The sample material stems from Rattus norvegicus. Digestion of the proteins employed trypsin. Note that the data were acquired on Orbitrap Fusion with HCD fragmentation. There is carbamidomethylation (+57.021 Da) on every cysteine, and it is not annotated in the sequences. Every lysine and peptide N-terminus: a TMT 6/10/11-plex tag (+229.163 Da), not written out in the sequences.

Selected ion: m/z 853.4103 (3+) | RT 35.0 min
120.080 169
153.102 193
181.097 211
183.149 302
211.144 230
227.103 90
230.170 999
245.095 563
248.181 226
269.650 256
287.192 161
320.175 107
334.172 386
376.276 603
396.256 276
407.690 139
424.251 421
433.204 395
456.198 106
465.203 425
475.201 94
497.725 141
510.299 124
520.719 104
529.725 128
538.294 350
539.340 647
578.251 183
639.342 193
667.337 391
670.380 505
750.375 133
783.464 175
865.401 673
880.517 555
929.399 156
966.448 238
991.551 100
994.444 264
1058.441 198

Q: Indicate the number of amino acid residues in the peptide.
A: A total of 17 residues.

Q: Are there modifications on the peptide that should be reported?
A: Yes, specifically oxidation on M5 and oxidation on M9.

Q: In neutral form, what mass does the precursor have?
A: 2557.209 Da, i.e. (m/z − 1.00728) × 3.

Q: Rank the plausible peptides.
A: GHNEM(+15.99)DEPM(+15.99)FTQPLMYK
Estimated probability: 99%

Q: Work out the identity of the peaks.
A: 120.080 imm(F) | 183.149 int PL-CO | 211.144 int PL | 227.103 int EP | 230.170 cleaved tag | 245.095 int PM(+15.99) | 269.650 b3++ | 287.192 b1 | 334.172 b4++ | 376.276 y1 | 396.256 a2 | 407.690 b5++ | 424.251 b2 | 456.198 b6-H2O++ | 465.203 b6++ | 510.299 a3 | 520.719 b7-H2O++ | 529.725 b7++ | 538.294 b3 | 539.340 y2 | 578.251 b8++ | 639.342 a4 | 667.337 b4 | 670.380 y3 | 750.375 b5-CH4SO | 783.464 y4 | 865.401 b6-CH4SO | 880.517 y5 | 929.399 b6 | 991.551 y6-NH3 | 994.444 b7-CH4SO | 1058.441 b7

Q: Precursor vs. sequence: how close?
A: +1.3 ppm, based on a calculated m/z of 853.4092.